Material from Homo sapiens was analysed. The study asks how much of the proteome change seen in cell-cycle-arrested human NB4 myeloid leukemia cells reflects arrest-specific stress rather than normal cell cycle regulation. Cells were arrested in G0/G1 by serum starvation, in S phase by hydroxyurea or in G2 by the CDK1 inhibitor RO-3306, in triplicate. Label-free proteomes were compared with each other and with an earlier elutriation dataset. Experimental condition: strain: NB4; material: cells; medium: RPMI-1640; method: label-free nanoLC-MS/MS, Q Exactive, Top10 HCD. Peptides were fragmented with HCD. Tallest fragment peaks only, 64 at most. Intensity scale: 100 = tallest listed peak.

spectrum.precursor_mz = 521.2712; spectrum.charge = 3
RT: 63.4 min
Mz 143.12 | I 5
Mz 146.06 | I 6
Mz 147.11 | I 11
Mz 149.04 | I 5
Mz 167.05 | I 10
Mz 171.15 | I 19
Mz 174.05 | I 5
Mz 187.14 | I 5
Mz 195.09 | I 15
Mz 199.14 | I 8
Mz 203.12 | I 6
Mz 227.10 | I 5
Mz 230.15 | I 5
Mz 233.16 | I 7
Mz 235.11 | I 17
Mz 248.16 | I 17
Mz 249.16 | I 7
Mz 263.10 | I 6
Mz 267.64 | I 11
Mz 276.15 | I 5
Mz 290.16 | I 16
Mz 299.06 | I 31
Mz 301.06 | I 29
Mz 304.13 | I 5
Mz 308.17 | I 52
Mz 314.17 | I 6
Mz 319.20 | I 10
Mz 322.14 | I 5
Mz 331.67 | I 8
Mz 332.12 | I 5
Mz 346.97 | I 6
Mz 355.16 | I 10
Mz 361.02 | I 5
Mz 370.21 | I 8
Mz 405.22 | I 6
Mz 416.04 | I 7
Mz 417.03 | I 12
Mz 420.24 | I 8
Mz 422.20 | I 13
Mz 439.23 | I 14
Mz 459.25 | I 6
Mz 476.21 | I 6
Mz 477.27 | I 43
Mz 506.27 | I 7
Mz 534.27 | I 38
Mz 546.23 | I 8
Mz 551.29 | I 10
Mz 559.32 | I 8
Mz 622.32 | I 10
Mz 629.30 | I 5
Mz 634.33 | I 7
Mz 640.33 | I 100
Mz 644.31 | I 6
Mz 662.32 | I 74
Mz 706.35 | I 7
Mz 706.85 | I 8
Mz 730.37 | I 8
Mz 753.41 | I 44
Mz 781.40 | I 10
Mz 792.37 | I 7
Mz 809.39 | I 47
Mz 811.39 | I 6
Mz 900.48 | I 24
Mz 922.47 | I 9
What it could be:
1. HGLPEQFLYGTATK (almost certain, 99%)
Chemical formula: C72H108N18O21
Monoisotopic mass: 1560.7936 Da
Precursor error: -1.2 ppm
Source protein: DNA topoisomerase 2-beta (TOP2B, Q02880)
Protein's organism: Homo sapiens
Measured neutral mass: 1560.792 Da
Marked peaks:
Mz 143.12 | I 5 | assignment n/a
Mz 146.06 | I 6 | assignment n/a
Mz 147.11 | I 11 | assignment y1
Mz 149.04 | I 5 | assignment n/a
Mz 167.05 | I 10 | assignment n/a
Mz 171.15 | I 19 | assignment n/a
Mz 174.05 | I 5 | assignment n/a
Mz 187.14 | I 5 | assignment n/a
Mz 195.09 | I 15 | assignment b2
Mz 199.14 | I 8 | assignment n/a
Mz 203.12 | I 6 | assignment b4^2
Mz 227.10 | I 5 | assignment internal PE
Mz 230.15 | I 5 | assignment y2-18
Mz 233.16 | I 7 | assignment n/a
Mz 235.11 | I 17 | assignment n/a
Mz 248.16 | I 17 | assignment y2
Mz 249.16 | I 7 | assignment n/a
Mz 263.10 | I 6 | assignment n/a
Mz 267.64 | I 11 | assignment b5^2
Mz 276.15 | I 5 | assignment n/a
Mz 290.16 | I 16 | assignment b3-18
Mz 299.06 | I 31 | assignment n/a
Mz 301.06 | I 29 | assignment n/a
Mz 304.13 | I 5 | assignment internal YGT-18
Mz 308.17 | I 52 | assignment b3
Mz 314.17 | I 6 | assignment n/a
Mz 319.20 | I 10 | assignment y3
Mz 322.14 | I 5 | assignment internal YGT
Mz 331.67 | I 8 | assignment b6^2
Mz 332.12 | I 5 | assignment n/a
Mz 346.97 | I 6 | assignment n/a
Mz 355.16 | I 10 | assignment internal PEQ
Mz 361.02 | I 5 | assignment n/a
Mz 370.21 | I 8 | assignment n/a
Mz 405.22 | I 6 | assignment b4
Mz 416.04 | I 7 | assignment n/a
Mz 417.03 | I 12 | assignment n/a
Mz 420.24 | I 8 | assignment y4
Mz 422.20 | I 13 | assignment n/a
Mz 439.23 | I 14 | assignment n/a
Mz 459.25 | I 6 | assignment y5-18
Mz 476.21 | I 6 | assignment n/a
Mz 477.27 | I 43 | assignment y5
Mz 506.27 | I 7 | assignment a5
Mz 534.27 | I 38 | assignment b5
Mz 546.23 | I 8 | assignment n/a
Mz 551.29 | I 10 | assignment n/a
Mz 559.32 | I 8 | assignment n/a
Mz 622.32 | I 10 | assignment n/a
Mz 629.30 | I 5 | assignment n/a
Mz 634.33 | I 7 | assignment a6
Mz 640.33 | I 100 | assignment y6
Mz 644.31 | I 6 | assignment b6-18
Mz 662.32 | I 74 | assignment b6
Mz 706.35 | I 7 | assignment n/a
Mz 706.85 | I 8 | assignment n/a
Mz 730.37 | I 8 | assignment n/a
Mz 753.41 | I 44 | assignment y7
Mz 781.40 | I 10 | assignment precursor^2
Mz 792.37 | I 7 | assignment b7-17
Mz 809.39 | I 47 | assignment b7
Mz 811.39 | I 6 | assignment n/a
Mz 900.48 | I 24 | assignment y8
Mz 922.47 | I 9 | assignment b8